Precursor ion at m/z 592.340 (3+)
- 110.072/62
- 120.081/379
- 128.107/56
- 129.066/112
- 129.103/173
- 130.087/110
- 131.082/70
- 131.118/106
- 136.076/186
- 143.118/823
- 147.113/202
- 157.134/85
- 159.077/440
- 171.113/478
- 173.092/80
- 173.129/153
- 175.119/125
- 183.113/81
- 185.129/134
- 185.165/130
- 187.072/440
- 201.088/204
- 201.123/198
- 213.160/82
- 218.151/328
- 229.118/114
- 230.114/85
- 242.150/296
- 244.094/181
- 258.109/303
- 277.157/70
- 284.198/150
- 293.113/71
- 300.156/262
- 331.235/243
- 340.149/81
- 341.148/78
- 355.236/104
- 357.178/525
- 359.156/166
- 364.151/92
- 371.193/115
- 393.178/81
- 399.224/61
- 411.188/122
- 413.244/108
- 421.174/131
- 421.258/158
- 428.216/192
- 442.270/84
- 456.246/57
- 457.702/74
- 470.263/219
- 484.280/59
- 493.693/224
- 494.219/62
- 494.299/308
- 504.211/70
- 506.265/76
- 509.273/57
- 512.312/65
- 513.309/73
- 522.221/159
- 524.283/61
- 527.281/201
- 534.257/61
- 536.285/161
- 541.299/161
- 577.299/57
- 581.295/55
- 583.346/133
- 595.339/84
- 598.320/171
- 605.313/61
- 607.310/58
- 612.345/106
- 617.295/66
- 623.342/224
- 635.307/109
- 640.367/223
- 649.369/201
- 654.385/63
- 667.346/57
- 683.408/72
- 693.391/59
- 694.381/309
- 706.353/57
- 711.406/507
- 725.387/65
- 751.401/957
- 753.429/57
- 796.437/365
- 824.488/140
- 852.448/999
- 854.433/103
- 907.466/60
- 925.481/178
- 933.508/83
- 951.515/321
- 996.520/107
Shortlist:
1) AVLQDIAIVTGAEYLAK (90%)
Elemental formula: C81H135N19O25
Matched intensity: 65%
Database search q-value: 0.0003
Neutral mass: 1773.998 Da
Order not fixed by the main ion series: A1-V2, Q4-D5
Fragment ions: 147.11 = y1, 218.15 = y2, 331.24 = y3, 494.30 = y4, 623.34 = y5, 694.38 = y6, 751.40 = y7, 852.45 = y8, 951.52 = y9, 171.11 = b2, 284.20 = b3, 527.28 = b5, 640.37 = b6, 711.41 = b7, 824.49 = b8, 129.10 = y1-18, 130.09 = y1-17, 201.12 = y2-17, 933.51 = y9-18, 509.27 = b5-18, 693.39 = b7-18, 143.12 = a2, 683.41 = a7, 129.07 = GA internal, 131.08 = TG-28 internal, 157.13 = IA-28 internal, 159.08 = TG internal, 173.09 = AE-28 internal, 185.13 = IA internal, 185.17 = VL-28 internal, 201.09 = AE internal, 213.16 = VL internal, 229.12 = DI internal, 230.11 = TGA internal, 242.15 = LQ internal, 244.09 = QD internal, 277.16 = YL internal, 293.11 = EY internal, 300.16 = DIA internal, 357.18 = LQD internal, 359.16 = TGAE internal, 364.15 = AEY internal, 413.24 = DIAI internal, 421.17 = GAEY internal, 428.22 = QDIA internal, 456.25 = VLQD internal, 470.26 = LQDI internal, 136.08 = imm(Y)
Probably co-isolated: DAAEFLDVFR (2+), giving 175.12 = y1, 187.07 = b2, 258.11 = b3, 421.26 = y3, 536.29 = y4, 649.37 = y5, 796.44 = y6, 925.48 = y7, 996.52 = y8

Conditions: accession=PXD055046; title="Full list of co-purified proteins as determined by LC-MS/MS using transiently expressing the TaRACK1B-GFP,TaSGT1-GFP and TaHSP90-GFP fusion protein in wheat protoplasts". This one is from Triticum aestivum. Protoplasts harvested 16 h after transfection, lysed, immunoprecipitated on beads, glycine elution; SDS lysis, overnight trypsin digestion, C18 desalting; nanoLC (Easy nLC) Q Exactive LC-MS/MS, data-dependent acquisition. For digestion, trypsin was used. Fragmentation mode: HCD.